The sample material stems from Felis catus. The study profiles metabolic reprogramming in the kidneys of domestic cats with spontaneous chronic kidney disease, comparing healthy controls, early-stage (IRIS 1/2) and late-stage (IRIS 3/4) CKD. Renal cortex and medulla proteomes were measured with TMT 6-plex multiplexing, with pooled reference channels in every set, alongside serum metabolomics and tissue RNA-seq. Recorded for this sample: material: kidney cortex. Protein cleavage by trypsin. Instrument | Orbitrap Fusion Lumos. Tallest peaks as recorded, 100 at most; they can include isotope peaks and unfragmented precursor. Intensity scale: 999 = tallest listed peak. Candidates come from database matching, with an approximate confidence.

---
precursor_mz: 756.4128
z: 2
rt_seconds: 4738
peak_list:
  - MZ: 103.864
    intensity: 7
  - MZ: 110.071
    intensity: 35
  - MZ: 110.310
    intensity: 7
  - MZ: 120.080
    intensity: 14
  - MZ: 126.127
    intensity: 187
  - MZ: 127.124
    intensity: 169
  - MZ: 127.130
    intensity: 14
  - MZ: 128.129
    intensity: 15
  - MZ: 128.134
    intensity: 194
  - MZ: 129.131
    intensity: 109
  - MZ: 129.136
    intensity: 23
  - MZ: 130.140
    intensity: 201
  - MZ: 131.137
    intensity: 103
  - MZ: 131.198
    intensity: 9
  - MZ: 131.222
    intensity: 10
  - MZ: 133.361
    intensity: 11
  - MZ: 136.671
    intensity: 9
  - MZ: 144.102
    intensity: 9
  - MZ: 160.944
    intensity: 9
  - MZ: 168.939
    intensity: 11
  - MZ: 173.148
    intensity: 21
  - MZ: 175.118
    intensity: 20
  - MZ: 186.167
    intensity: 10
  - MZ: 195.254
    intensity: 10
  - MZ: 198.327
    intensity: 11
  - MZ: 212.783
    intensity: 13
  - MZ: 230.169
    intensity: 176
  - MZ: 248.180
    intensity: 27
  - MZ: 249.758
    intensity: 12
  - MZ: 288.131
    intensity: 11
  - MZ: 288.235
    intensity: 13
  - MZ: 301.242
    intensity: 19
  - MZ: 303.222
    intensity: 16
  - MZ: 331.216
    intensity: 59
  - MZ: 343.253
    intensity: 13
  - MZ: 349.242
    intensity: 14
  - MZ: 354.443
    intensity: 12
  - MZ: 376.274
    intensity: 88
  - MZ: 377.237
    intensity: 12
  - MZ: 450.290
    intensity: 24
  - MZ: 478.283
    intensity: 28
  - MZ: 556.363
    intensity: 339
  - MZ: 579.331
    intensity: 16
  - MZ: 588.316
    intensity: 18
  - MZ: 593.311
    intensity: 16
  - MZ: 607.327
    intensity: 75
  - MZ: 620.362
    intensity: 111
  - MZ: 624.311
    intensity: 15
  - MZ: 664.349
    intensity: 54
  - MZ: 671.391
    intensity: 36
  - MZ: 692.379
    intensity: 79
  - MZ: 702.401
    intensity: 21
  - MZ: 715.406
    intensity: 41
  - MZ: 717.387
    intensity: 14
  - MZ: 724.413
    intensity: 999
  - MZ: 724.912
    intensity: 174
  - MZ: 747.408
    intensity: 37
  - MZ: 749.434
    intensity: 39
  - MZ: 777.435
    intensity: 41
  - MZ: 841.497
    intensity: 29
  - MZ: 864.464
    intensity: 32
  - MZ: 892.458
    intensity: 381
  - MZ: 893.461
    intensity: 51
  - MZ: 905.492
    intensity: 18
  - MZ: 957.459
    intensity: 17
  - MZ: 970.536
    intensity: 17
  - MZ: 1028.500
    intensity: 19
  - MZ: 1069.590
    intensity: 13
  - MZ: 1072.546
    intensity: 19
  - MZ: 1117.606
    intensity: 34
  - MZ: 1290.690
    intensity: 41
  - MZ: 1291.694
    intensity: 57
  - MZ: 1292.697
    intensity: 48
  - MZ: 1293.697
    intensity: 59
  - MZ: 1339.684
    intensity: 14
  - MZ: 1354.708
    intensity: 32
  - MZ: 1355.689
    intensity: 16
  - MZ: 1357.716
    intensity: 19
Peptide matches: {"[TMT6plex]-TFEGIDPM[Oxidation]K[TMT6plex]": "99%"}
PTMs: a TMT 6/10/11-plex tag on the N-terminus, oxidation on M8 and a TMT 6/10/11-plex tag on K9; Chemical formula: C62[13C]8H112N12[15N]2O20S; Calculated monoisotopic mass: 1510.8107 Da; Explained intensity: 82%; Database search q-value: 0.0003; Precursor neutral mass: 1510.811 Da; Order not fixed by the main ion series: P7-M8
Interpreted peaks: 376.27 -> y1; 620.36 -> y3; 905.49 -> y6; 331.22 -> b1; 478.28 -> b2; 607.33 -> b3; 664.35 -> b4; 777.44 -> b5; 892.46 -> b6; 556.36 -> y3-CH4SO; 671.39 -> y4-CH4SO; 841.50 -> y6-CH4SO; 970.54 -> y7-CH4SO; 1117.61 -> y8-CH4SO; 1072.55 -> b8-CH4SO; 303.22 -> a1; 450.29 -> a2; 579.33 -> a3; 749.43 -> a5; 864.46 -> a6; 724.41 -> precursor-CH4SO++; 747.41 -> precursor-H2O++; 120.08 -> F immonium; 230.17 -> tag ion; 126.13 -> reporter; 127.12 -> reporter; 127.13 -> reporter; 128.13 -> reporter; 128.13 -> reporter; 129.13 -> reporter; 129.14 -> reporter; 130.14 -> reporter; 131.14 -> reporter; 724.91 -> precursor-CH4SO++ M+1; 893.46 -> b6 M+1